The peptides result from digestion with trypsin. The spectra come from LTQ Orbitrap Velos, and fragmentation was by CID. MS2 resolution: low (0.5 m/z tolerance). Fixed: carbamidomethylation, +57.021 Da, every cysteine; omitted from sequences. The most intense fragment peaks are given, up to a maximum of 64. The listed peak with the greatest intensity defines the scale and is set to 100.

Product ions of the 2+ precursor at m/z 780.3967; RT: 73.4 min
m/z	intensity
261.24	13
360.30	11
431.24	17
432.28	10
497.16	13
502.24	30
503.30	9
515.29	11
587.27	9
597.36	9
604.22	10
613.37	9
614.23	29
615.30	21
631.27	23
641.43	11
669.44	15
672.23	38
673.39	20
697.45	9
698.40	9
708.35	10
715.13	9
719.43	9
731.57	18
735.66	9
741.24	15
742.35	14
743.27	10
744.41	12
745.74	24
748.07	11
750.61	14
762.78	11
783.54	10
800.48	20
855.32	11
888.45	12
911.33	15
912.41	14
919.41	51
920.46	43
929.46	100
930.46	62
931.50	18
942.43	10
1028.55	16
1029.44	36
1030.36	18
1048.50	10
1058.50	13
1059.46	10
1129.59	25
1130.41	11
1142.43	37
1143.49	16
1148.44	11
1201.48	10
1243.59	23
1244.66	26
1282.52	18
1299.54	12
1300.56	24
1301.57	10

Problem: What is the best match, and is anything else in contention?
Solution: GCVTNVEQGLAAVNK
Conf.: very high, 99%

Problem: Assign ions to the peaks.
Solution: 261.24: y2; 360.30: y3; 431.24: y4; 502.24: y5; 615.30: y6; 672.23: y7; 800.48: y8; 929.46: y9; 1028.55: y10; 1142.43: y11; 1243.59: y12; 631.27: b6; 888.45: b8; 1058.50: b10; 1129.59: b11; 1299.54: b13; 597.36: y6-H2O; 614.23: b6-NH3; 1282.52: b13-NH3; 515.29: b5-NH3 or y10 2+; 503.30: y5 M+1; 673.39: y7 M+1; 930.46: y9 M+1; 1059.46: b10 M+1; 1130.41: b11 M+1; 1143.49: y11 M+1